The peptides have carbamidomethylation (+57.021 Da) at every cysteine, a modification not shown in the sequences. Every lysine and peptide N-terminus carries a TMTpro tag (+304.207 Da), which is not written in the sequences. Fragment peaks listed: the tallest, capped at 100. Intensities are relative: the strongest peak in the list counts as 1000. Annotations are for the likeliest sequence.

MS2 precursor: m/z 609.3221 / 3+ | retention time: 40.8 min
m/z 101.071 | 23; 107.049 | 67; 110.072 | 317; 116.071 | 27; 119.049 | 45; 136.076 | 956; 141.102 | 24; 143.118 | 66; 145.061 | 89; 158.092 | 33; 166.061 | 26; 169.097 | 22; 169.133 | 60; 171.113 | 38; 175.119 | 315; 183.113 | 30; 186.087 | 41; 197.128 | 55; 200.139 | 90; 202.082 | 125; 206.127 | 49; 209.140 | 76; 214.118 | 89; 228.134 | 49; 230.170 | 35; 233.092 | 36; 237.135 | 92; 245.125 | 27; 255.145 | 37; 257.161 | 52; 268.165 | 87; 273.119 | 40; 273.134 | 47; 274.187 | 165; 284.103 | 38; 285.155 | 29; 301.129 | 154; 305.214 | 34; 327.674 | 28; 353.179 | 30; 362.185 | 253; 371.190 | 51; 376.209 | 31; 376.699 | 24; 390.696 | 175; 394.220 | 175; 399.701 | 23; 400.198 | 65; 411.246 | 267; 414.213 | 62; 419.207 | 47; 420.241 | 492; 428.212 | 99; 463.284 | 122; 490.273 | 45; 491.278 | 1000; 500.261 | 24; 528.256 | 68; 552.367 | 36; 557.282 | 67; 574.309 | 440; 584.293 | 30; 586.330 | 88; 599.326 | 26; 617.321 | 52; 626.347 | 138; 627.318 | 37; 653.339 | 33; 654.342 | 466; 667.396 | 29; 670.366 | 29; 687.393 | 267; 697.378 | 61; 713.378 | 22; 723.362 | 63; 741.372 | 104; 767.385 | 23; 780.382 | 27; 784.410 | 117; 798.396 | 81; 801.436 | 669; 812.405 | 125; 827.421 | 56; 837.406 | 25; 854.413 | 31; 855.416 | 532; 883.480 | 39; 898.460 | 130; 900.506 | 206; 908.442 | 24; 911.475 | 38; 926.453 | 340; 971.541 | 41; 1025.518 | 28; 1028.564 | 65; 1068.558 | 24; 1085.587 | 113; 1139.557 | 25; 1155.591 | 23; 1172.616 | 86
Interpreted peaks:
y1: 175.119
y2: 274.187
y3: 411.246
y3^2+: 206.127
y4: 574.309
y5: 687.393
y6: 801.436
y7: 900.506
y8: 971.541
y9: 1028.564
y10: 1085.587
y11: 1172.616
b1: 420.241
b2: 491.278
b3: 654.342
b4: 741.372
b5: 798.396
b6: 855.416
b7: 926.453
b8: 1025.518
b9: 1139.557
y1-NH3: 158.092
y2-NH3: 257.161
y3-NH3: 394.220
y4-NH3: 557.282
y5-NH3: 670.366
y6-NH3: 784.410
y7-NH3: 883.480
y10-NH3: 1068.558
y11-NH3: 1155.591
b4-H2O: 723.362
b5-H2O: 780.382
b6-H2O: 837.406
b7-H2O: 908.442
a2: 463.284
a3: 626.347
a4: 713.378
a6: 827.421
a7: 898.460
int(AV-CO): 143.118
int(SG): 145.061
int(AV): 171.113
int(GGA): 186.087
int(NL-CO): 200.139
int(SGG): 202.082
int(HV-CO): 209.140
int(VN): 214.118
int(NL): 228.134
int(HV): 237.135
int(SGGA): 273.119
int(YH-CO): 273.134
int(AVN): 285.155
int(YH): 301.129
int(YHV): 400.198
int(LYH): 414.213
int(NLYH): 528.256
imm(H): 110.072
imm(Y): 136.076
tag ion: 305.214
Ranking:
- DAYSGGAVNLYHVR: near certain
Modifications: only the fixed ones; Bonds covered: 13 of 13; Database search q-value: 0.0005; Taxon: Homo sapiens

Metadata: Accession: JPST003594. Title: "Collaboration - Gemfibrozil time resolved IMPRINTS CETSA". The sample derives from Homo sapiens. Time-resolved IMPRINTS-CETSA (thermal shift proteomics) study of PC3 prostate cancer cells treated with 1 mM gemfibrozil, to find proteins whose thermal stability changes over time after treatment. DMSO control and four treatment times (30 min, 2 h, 6 h, 12 h) in three biological replicates were TMT16-multiplexed per heating temperature and fractionated before LC-MS. Sample details: strain: PC3; fraction: 8. The digest was prepared with trypsin. Instrument used: Q Exactive. Fragmentation used: HCD.